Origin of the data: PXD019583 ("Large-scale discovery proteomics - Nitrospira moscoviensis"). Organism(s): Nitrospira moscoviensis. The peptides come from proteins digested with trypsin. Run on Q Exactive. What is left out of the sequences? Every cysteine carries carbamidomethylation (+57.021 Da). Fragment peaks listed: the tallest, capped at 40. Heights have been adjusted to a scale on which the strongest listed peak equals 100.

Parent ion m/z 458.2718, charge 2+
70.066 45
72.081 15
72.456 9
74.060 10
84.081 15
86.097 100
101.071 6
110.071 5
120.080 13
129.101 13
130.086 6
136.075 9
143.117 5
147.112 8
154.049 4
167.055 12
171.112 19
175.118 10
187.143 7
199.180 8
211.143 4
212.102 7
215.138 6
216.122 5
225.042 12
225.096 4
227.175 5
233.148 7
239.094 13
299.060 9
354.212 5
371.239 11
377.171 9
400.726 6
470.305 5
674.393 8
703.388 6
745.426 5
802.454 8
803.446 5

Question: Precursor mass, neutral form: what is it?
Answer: 914.529 Da, where the mass equals 2 times (m/z − 1.00728).

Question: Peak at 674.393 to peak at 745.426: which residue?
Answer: The residue mass of alanine (A) is 71.037, which matches the gap of 71.033.

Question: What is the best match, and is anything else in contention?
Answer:
* LGAGFVPVR | 99%

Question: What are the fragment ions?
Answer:
| m/z | ion |
|---|---|
| 86.097 | imm(L/I) |
| 70.066 | imm(P) |
| 171.112 | b2 |
| 72.081 | imm(V) |
| 120.080 | imm(F) |
| 371.239 | y3 |
| 175.118 | y1 |
| 802.454 | y8 |
| 674.393 | y6 |
| 354.212 | y3-NH3 |
| 143.117 | a2 |
| 470.305 | y4 |
| 745.426 | y7 |

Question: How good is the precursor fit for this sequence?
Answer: Expected m/z 458.2742; deviation -5.2 ppm.

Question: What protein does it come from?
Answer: Adenine phosphoribosyltransferase (apt, A0A0K2G9E4), residues 73 to 81.

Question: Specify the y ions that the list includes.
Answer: y1, y3, y4, y6, y7 and y8.